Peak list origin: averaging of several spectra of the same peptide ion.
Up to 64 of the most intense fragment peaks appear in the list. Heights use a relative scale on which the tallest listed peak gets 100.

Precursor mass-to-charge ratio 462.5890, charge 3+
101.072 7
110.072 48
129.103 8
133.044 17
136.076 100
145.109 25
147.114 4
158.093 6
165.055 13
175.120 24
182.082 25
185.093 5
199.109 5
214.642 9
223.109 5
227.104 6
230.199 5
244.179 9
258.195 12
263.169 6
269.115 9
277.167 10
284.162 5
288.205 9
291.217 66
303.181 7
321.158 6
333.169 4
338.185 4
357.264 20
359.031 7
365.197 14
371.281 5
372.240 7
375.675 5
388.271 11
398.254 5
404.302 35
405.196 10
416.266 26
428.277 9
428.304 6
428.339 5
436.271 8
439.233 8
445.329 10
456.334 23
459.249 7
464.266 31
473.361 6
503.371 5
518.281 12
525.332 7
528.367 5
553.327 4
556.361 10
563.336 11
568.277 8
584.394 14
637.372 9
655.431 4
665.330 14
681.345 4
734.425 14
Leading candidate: (+144.10)-GYVVC(+57.02)C(+57.02)VLK(+144.10)
Confidence: very strong, 99%
Share of listed intensity explained: 37%
Bond coverage: 6 of 8
Residues the ladder does not order: G1-Y2
Interpreted peaks:
101.072 7 unassigned
110.072 48 unassigned
129.103 8 unassigned
133.044 17 imm C(cam)
136.076 100 imm Y
145.109 25 intact tag
147.114 4 unassigned
158.093 6 unassigned
165.055 13 unassigned
175.120 24 unassigned
182.082 25 unassigned
185.093 5 unassigned
199.109 5 unassigned
214.642 9 unassigned
223.109 5 unassigned
227.104 6 unassigned
230.199 5 unassigned
244.179 9 unassigned
258.195 12 unassigned
263.169 6 unassigned
269.115 9 unassigned
277.167 10 unassigned
284.162 5 unassigned
288.205 9 unassigned
291.217 66 y1
303.181 7 unassigned
321.158 6 unassigned
333.169 4 unassigned
338.185 4 unassigned
357.264 20 unassigned
359.031 7 unassigned
365.197 14 b2
371.281 5 unassigned
372.240 7 unassigned
375.675 5 unassigned
388.271 11 unassigned
398.254 5 unassigned
404.302 35 y2
405.196 10 unassigned
416.266 26 unassigned
428.277 9 unassigned
428.304 6 unassigned
428.339 5 unassigned
436.271 8 a3
439.233 8 unassigned
445.329 10 unassigned
456.334 23 unassigned
459.249 7 unassigned
464.266 31 b3
473.361 6 unassigned
503.371 5 y3
518.281 12 unassigned
525.332 7 unassigned
528.367 5 unassigned
553.327 4 unassigned
556.361 10 unassigned
563.336 11 b4
568.277 8 unassigned
584.394 14 unassigned
637.372 9 unassigned
655.431 4 unassigned
665.330 14 unassigned
681.345 4 unassigned
734.425 14 unassigned

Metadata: The sample was obtained from Plasmodium falciparum. Tandem mass spectra were obtained by HCD.